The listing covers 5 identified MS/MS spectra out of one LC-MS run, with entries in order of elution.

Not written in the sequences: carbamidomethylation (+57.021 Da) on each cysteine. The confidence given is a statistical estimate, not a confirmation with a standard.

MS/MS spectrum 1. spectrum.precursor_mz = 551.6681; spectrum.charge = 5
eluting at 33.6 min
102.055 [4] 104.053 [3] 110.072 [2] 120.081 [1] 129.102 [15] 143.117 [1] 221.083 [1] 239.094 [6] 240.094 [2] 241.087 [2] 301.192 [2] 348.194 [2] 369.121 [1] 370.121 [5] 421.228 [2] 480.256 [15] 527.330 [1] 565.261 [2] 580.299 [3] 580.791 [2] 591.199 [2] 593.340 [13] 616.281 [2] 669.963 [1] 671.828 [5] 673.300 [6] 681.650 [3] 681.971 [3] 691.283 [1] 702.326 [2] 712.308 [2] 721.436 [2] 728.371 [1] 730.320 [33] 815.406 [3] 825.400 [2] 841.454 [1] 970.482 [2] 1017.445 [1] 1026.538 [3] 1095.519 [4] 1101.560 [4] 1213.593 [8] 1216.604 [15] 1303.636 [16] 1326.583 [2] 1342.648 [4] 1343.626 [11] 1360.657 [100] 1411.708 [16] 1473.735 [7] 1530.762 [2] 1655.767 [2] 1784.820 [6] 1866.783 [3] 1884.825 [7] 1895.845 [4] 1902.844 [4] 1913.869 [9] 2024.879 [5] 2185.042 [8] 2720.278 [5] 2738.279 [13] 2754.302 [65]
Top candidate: KRLEGQEEEEDNRDSSMKLSFRA (0.99)
Organism: Homo sapiens
Annotation:
102.055 [4](imm. E) 104.053 [3](imm. M) 110.072 [2](none) 120.081 [1](imm. F) 129.102 [15](none) 143.117 [1](none) 221.083 [1](none) 239.094 [6](none) 240.094 [2](none) 241.087 [2](none) 301.192 [2](none) 348.194 [2](b(6)-NH3^2) 369.121 [1](none) 370.121 [5](none) 421.228 [2](b(7)^2) 480.256 [15](y(4)) 527.330 [1](b(4)) 565.261 [2](none) 580.299 [3](none) 580.791 [2](none) 591.199 [2](none) 593.340 [13](y(5)) 616.281 [2](none) 669.963 [1](none) 671.828 [5](none) 673.300 [6](none) 681.650 [3](none) 681.971 [3](none) 691.283 [1](none) 702.326 [2](none) 712.308 [2](none) 721.436 [2](y(6)) 728.371 [1](none) 730.320 [33](none) 815.406 [3](none) 825.400 [2](none) 841.454 [1](b(7)) 970.482 [2](none) 1017.445 [1](b(17)^2) 1026.538 [3](y(9)) 1095.519 [4](none) 1101.560 [4](none) 1213.593 [8](none) 1216.604 [15](none) 1303.636 [16](none) 1326.583 [2](b(11)-NH3) 1342.648 [4](none) 1343.626 [11](none) 1360.657 [100](none) 1411.708 [16](y(12)) 1473.735 [7](none) 1530.762 [2](none) 1655.767 [2](y(14)) 1784.820 [6](y(15)) 1866.783 [3](none) 1884.825 [7](b(16)-H2O) 1895.845 [4](y(16)-H2O) 1902.844 [4](b(16)) 1913.869 [9](y(16)) 2024.879 [5](y(17)-H2O) 2185.042 [8](none) 2720.278 [5](none) 2738.279 [13](none) 2754.302 [65](prec)

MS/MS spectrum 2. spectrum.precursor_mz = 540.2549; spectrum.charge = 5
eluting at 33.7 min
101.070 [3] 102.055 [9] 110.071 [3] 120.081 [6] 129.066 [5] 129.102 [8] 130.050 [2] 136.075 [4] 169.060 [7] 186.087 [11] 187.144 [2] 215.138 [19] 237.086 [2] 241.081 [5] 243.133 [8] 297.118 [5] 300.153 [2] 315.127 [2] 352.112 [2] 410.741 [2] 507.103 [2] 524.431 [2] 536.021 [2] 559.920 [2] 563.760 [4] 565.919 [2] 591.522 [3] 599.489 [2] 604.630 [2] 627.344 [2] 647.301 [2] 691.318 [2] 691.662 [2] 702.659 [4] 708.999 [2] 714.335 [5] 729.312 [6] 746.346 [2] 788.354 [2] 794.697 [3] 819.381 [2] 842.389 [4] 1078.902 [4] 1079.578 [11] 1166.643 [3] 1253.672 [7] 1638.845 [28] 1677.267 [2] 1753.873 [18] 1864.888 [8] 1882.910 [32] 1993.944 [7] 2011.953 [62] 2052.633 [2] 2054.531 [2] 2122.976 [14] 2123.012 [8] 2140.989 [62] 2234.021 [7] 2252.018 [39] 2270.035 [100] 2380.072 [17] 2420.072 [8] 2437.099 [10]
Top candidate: LEGQEEEEDNRDSSMKLSFRARA (0.99)
Organism: Homo sapiens
Annotation:
101.070 [3](imm. Q) 102.055 [9](imm. E) 110.071 [3](none) 120.081 [6](imm. F) 129.066 [5](none) 129.102 [8](none) 130.050 [2](none) 136.075 [4](none) 169.060 [7](none) 186.087 [11](internal GQ) 187.144 [2](none) 215.138 [19](a(2)) 237.086 [2](none) 241.081 [5](none) 243.133 [8](b(2)) 297.118 [5](internal EGQ-H2O) 300.153 [2](b(3)) 315.127 [2](internal EGQ) 352.112 [2](none) 410.741 [2](y(7)^2) 507.103 [2](none) 524.431 [2](none) 536.021 [2](none) 559.920 [2](none) 563.760 [4](none) 565.919 [2](none) 591.522 [3](none) 599.489 [2](none) 604.630 [2](none) 627.344 [2](y(11)^2) 647.301 [2](none) 691.318 [2](none) 691.662 [2](none) 702.659 [4](none) 708.999 [2](none) 714.335 [5](y(18)^3) 729.312 [6](none) 746.346 [2](none) 788.354 [2](none) 794.697 [3](none) 819.381 [2](none) 842.389 [4](none) 1078.902 [4](none) 1079.578 [11](none) 1166.643 [3](y(10)) 1253.672 [7](y(11)) 1638.845 [28](y(14)) 1677.267 [2](none) 1753.873 [18](y(15)) 1864.888 [8](y(16)-H2O) 1882.910 [32](y(16)) 1993.944 [7](y(17)-H2O) 2011.953 [62](y(17)) 2052.633 [2](none) 2054.531 [2](none) 2122.976 [14](y(18)-H2O) 2123.012 [8](none) 2140.989 [62](y(18)) 2234.021 [7](none) 2252.018 [39](y(19)-H2O) 2270.035 [100](y(19)) 2380.072 [17](y(20)-H2O) 2420.072 [8](none) 2437.099 [10](y(21)-H2O)

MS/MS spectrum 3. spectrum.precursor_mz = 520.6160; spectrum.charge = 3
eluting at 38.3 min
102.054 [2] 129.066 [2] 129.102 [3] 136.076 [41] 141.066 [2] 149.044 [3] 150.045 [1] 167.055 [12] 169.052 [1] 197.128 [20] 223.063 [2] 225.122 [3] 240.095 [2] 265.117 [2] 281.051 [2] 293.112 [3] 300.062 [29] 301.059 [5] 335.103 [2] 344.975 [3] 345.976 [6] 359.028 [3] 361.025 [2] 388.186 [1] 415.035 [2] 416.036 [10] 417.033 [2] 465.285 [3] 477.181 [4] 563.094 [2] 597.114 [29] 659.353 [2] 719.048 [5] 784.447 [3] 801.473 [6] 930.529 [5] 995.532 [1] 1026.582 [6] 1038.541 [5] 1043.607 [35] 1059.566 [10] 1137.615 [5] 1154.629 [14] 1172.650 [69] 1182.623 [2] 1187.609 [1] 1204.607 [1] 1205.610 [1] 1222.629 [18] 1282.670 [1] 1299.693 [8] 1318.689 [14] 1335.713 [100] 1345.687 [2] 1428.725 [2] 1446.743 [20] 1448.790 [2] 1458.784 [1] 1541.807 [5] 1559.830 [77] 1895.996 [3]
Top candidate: [Gln->pyro-Glu]-QLYENKPRRPYI (0.99)
Organism: Homo sapiens
Annotation:
102.054 [2](imm. E) 129.066 [2](none) 129.102 [3](none) 136.076 [41](imm. Y) 141.066 [2](none) 149.044 [3](none) 150.045 [1](none) 167.055 [12](none) 169.052 [1](none) 197.128 [20](a(2)) 223.063 [2](none) 225.122 [3](b(2)) 240.095 [2](none) 265.117 [2](internal YE-CO) 281.051 [2](none) 293.112 [3](internal YE) 300.062 [29](none) 301.059 [5](none) 335.103 [2](none) 344.975 [3](none) 345.976 [6](none) 359.028 [3](none) 361.025 [2](none) 388.186 [1](b(3)) 415.035 [2](none) 416.036 [10](none) 417.033 [2](none) 465.285 [3](y(7)^2) 477.181 [4](none) 563.094 [2](none) 597.114 [29](none) 659.353 [2](y(10)-H2O^2) 719.048 [5](none) 784.447 [3](y(6)-NH3) 801.473 [6](y(6)) 930.529 [5](none) 995.532 [1](none) 1026.582 [6](y(8)-NH3) 1038.541 [5](none) 1043.607 [35](y(8)) 1059.566 [10](none) 1137.615 [5](none) 1154.629 [14](y(9)-H2O) 1172.650 [69](y(9)) 1182.623 [2](none) 1187.609 [1](none) 1204.607 [1](none) 1205.610 [1](none) 1222.629 [18](none) 1282.670 [1](none) 1299.693 [8](none) 1318.689 [14](y(10)-NH3) 1335.713 [100](y(10)) 1345.687 [2](none) 1428.725 [2](b(11)) 1446.743 [20](none) 1448.790 [2](y(11)) 1458.784 [1](none) 1541.807 [5](none) 1559.830 [77](prec) 1895.996 [3](none)

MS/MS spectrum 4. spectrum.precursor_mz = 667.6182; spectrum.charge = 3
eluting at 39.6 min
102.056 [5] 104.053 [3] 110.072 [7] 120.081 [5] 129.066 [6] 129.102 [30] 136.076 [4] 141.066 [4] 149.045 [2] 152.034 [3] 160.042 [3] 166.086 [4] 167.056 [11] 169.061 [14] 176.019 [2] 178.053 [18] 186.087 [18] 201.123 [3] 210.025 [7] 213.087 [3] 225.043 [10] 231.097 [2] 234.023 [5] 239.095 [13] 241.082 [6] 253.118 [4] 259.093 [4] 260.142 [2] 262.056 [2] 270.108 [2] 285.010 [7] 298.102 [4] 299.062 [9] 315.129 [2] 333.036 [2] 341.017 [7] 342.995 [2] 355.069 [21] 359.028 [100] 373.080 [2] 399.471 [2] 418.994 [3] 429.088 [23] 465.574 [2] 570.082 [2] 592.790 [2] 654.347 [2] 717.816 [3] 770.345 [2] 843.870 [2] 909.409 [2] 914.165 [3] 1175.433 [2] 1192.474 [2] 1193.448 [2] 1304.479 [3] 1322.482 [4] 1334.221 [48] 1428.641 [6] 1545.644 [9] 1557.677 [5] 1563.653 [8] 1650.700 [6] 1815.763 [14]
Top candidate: GQEEEEDNRDSSMKLSF (0.90)
Organism: Homo sapiens
Annotation:
102.056 [5](imm. E) 104.053 [3](imm. M) 110.072 [7](none) 120.081 [5](imm. F) 129.066 [6](none) 129.102 [30](none) 136.076 [4](none) 141.066 [4](none) 149.045 [2](none) 152.034 [3](none) 160.042 [3](none) 166.086 [4](y(1)) 167.056 [11](none) 169.061 [14](b(2)-NH3) 176.019 [2](none) 178.053 [18](none) 186.087 [18](b(2)) 201.123 [3](none) 210.025 [7](none) 213.087 [3](none) 225.043 [10](none) 231.097 [2](none) 234.023 [5](none) 239.095 [13](none) 241.082 [6](none) 253.118 [4](y(2)) 259.093 [4](none) 260.142 [2](none) 262.056 [2](none) 270.108 [2](none) 285.010 [7](none) 298.102 [4](b(3)-NH3) 299.062 [9](none) 315.129 [2](b(3)) 333.036 [2](none) 341.017 [7](none) 342.995 [2](none) 355.069 [21](none) 359.028 [100](none) 373.080 [2](none) 399.471 [2](none) 418.994 [3](none) 429.088 [23](none) 465.574 [2](none) 570.082 [2](none) 592.790 [2](y(10)^2) 654.347 [2](none) 717.816 [3](none) 770.345 [2](y(13)-H2O^2) 843.870 [2](y(14)^2) 909.409 [2](none) 914.165 [3](none) 1175.433 [2](none) 1192.474 [2](none) 1193.448 [2](none) 1304.479 [3](none) 1322.482 [4](none) 1334.221 [48](none) 1428.641 [6](y(12)) 1545.644 [9](none) 1557.677 [5](y(13)) 1563.653 [8](none) 1650.700 [6](none) 1815.763 [14](y(15))

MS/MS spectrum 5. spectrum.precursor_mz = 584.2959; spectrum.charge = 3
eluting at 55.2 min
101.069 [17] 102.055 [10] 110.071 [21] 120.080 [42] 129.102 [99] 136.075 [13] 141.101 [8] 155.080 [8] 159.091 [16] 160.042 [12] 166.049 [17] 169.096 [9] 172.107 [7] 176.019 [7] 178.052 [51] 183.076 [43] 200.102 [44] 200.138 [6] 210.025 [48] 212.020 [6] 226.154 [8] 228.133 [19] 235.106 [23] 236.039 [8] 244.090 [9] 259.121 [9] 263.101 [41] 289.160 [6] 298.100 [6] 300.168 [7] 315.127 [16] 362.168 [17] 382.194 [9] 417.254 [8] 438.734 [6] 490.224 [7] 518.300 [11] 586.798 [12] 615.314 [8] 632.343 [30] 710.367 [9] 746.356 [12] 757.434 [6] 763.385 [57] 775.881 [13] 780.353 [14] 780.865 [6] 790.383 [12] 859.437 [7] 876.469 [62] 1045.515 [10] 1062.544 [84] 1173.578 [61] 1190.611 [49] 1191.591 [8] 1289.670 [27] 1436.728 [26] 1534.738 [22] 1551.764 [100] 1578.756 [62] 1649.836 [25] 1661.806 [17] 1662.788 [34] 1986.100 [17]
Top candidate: AQDFVQWLMNTKRN (0.99)
Organism: Homo sapiens
Annotation:
101.069 [17](imm. Q) 102.055 [10](none) 110.071 [21](none) 120.080 [42](imm. F) 129.102 [99](none) 136.075 [13](none) 141.101 [8](none) 155.080 [8](none) 159.091 [16](imm. W) 160.042 [12](none) 166.049 [17](none) 169.096 [9](none) 172.107 [7](a(2)) 176.019 [7](none) 178.052 [51](none) 183.076 [43](b(2)-NH3) 200.102 [44](b(2)) 200.138 [6](internal VQ-CO) 210.025 [48](none) 212.020 [6](none) 226.154 [8](none) 228.133 [19](internal VQ) 235.106 [23](internal DF-CO) 236.039 [8](none) 244.090 [9](internal QD) 259.121 [9](none) 263.101 [41](internal DF) 289.160 [6](y(2)) 298.100 [6](b(3)-NH3) 300.168 [7](internal WL) 315.127 [16](b(3)) 362.168 [17](internal DFV) 382.194 [9](y(6)^2) 417.254 [8](y(3)) 438.734 [6](y(7)^2) 490.224 [7](internal QDFV) 518.300 [11](y(4)) 586.798 [12](y(9)-H2O^2) 615.314 [8](y(5)-NH3) 632.343 [30](y(5)) 710.367 [9](y(11)-NH3^2) 746.356 [12](y(6)-NH3) 757.434 [6](none) 763.385 [57](y(6)) 775.881 [13](none) 780.353 [14](none) 780.865 [6](none) 790.383 [12](none) 859.437 [7](y(7)-NH3) 876.469 [62](y(7)) 1045.515 [10](y(8)-NH3) 1062.544 [84](y(8)) 1173.578 [61](y(9)-NH3) 1190.611 [49](y(9)) 1191.591 [8](none) 1289.670 [27](y(10)) 1436.728 [26](y(11)) 1534.738 [22](y(12)-NH3) 1551.764 [100](y(12)) 1578.756 [62](none) 1649.836 [25](none) 1661.806 [17](y(13)-H2O) 1662.788 [34](y(13)-NH3) 1986.100 [17](none)

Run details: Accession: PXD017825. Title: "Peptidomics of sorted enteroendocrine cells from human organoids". The origin of the sample is Homo sapiens. The sample: strain: hGLU-Venus ileal organoid line; material: FACS-sorted cells from ileal organoids; genotype: Venus knock-in at proglucagon locus; extract: peptide extract (acetonitrile precipitation, SPE, reduced and alkylated). The peptides went into the measurement without being digested by a protease. Mass spectrometer used: Q Exactive.